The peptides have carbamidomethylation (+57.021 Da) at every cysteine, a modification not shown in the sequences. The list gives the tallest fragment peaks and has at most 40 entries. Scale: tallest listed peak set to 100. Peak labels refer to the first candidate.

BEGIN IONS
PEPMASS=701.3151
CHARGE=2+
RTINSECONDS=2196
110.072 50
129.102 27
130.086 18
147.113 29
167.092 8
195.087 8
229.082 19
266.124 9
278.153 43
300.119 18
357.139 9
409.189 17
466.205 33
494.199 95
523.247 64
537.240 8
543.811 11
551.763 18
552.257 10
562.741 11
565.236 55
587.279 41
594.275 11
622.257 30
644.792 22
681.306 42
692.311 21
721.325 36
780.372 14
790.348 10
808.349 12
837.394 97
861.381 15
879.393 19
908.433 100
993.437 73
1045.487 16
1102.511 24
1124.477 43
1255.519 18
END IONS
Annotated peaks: 147.113 (y1) | 278.153 (y2) | 409.189 (y3) | 594.275 (y5) | 681.306 (y6) | 780.372 (y7) | 837.394 (y8) | 908.433 (y9) | 1045.487 (y10) | 523.247 (y10^2) | 1102.511 (y11) | 551.763 (y11^2) | 587.279 (y12^2) | 644.792 (y13^2) | 229.082 (b2) | 300.119 (b3) | 357.139 (b4) | 494.199 (b5) | 565.236 (b6) | 622.257 (b7) | 721.325 (b8) | 879.393 (b10) | 993.437 (b11) | 1124.477 (b12) | 562.741 (b12^2) | 1255.519 (b13) | 129.102 (y1-H2O) | 130.086 (y1-NH3) | 790.348 (b9-H2O) | 861.381 (b10-H2O) | 466.205 (a5) | 537.240 (a6) | 692.311 (prec-H2O^2) | 167.092 (int. GH-CO) | 195.087 (int. GH) | 266.124 (int. AGH) | 110.072 (H immonium)
Top hit: [Acetyl]-ADAGHAGVSANMMK (prob. 99%)
Mods: acetylation on the N-terminus
Elemental formula: C56H92N18O20S2
Error: -1.4 ppm
Bonds covered: 13 of 13
Source protein: Spindlin-1 (SPIN1, Q9Y657)
Location: 15-28
Species: Homo sapiens
Residues whose order the peaks leave open: none

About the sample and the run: The sample material stems from Homo sapiens. Digestion of the proteins employed trypsin. The technique used to fragment the peptides was HCD.